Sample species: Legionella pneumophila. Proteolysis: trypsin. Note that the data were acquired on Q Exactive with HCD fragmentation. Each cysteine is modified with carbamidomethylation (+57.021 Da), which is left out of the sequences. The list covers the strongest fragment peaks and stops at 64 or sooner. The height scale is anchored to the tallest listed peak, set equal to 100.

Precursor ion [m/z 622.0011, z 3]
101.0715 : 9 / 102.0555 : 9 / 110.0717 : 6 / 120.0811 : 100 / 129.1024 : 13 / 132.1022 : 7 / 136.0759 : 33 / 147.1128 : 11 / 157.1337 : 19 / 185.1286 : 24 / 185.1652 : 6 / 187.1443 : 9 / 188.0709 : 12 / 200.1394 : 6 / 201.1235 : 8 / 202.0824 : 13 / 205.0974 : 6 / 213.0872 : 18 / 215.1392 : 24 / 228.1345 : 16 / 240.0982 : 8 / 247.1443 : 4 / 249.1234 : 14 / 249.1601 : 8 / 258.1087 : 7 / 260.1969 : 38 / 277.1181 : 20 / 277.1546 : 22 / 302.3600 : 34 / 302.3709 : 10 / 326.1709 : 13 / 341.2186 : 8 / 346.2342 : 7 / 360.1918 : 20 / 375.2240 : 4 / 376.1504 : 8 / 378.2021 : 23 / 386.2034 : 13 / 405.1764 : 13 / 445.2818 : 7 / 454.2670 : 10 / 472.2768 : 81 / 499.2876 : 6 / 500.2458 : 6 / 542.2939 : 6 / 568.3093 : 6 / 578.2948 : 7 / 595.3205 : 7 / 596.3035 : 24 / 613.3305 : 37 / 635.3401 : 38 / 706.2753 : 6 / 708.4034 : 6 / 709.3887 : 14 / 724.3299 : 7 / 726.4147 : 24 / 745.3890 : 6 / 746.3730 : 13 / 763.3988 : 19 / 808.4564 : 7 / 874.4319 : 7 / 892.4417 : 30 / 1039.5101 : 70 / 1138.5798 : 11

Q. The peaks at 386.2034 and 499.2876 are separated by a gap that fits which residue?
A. The gap amounts to 113.0842; the matching residue is leucine or isoleucine (L/I) at residue mass 113.0841.

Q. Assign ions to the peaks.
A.
101.07 → imm(Q)
102.06 → imm(E)
120.08 → imm(F)
129.10 → y1-H2O
136.08 → imm(Y)
147.11 → y1
157.13 → a2
185.13 → b2
200.14 → int. NL-CO
202.08 → int. SN
213.09 → int. PD
228.13 → int. NL
240.10 → int. EQ-H2O
247.14 → int. VF
249.12 → int. FE-CO
258.11 → int. EQ
260.20 → y2
277.12 → int. FE
326.17 → int. PDL
341.22 → int. LNL
375.22 → y3
376.15 → int. YPD
386.20 → b4
405.18 → int. FEQ
454.27 → y4-H2O
472.28 → y4
499.29 → b5
595.32 → b6-H2O
596.30 → b6-NH3
613.33 → b6
635.34 → y5
708.40 → b7-H2O
709.39 → b7-NH3
726.41 → b7
745.39 → y6-H2O
746.37 → y6-NH3
763.40 → y6
808.46 → b8-NH3
874.43 → y7-H2O
892.44 → y7
1039.51 → y8
1138.58 → y9

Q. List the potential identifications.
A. IASNLNLVFEQYPDLK (99%)

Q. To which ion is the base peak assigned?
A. The peak at m/z 120.0811 is assigned to imm(F), which represents the immonium ion of phenylalanine.